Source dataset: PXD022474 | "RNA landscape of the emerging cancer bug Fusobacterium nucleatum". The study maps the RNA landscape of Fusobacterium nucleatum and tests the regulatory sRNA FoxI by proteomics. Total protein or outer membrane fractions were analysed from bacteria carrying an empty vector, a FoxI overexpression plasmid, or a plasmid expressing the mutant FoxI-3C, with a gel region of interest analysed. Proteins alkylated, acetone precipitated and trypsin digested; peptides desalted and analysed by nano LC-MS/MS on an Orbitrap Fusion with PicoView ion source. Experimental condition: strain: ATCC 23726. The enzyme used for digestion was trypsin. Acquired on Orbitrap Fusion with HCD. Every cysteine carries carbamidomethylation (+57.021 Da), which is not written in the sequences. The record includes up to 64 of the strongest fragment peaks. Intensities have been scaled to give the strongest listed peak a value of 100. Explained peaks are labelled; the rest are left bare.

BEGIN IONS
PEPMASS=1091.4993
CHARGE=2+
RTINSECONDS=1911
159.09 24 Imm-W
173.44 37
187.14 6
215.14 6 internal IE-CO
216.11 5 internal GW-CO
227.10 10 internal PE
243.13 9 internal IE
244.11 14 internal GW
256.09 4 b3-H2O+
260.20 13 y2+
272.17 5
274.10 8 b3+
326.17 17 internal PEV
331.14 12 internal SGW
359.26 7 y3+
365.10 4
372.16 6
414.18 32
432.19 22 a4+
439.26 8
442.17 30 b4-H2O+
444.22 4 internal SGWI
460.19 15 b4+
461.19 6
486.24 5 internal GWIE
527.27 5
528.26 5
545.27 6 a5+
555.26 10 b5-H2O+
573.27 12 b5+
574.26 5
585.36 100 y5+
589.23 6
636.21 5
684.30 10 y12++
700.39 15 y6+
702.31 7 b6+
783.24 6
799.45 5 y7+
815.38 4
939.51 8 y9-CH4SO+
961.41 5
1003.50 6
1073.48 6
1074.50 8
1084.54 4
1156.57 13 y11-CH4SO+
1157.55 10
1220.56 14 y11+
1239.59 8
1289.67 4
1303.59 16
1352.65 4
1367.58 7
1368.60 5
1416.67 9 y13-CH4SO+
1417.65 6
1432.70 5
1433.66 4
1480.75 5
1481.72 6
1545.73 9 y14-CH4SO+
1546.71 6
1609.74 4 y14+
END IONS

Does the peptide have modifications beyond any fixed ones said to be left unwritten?
Yep: oxidation on M8 and oxidation on M12.

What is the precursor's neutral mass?
Applying (m/z − 1.00728) × 2 yields 2180.984 Da.

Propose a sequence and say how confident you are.
ESGWIEIM(+15.99)GCGM(+15.99)VDPEVLK (0.99)

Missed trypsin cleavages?
Count: 0.

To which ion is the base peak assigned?
Peak at m/z 585.36, assigned y5+: the last 5 residues (PEVLK), charge 1+.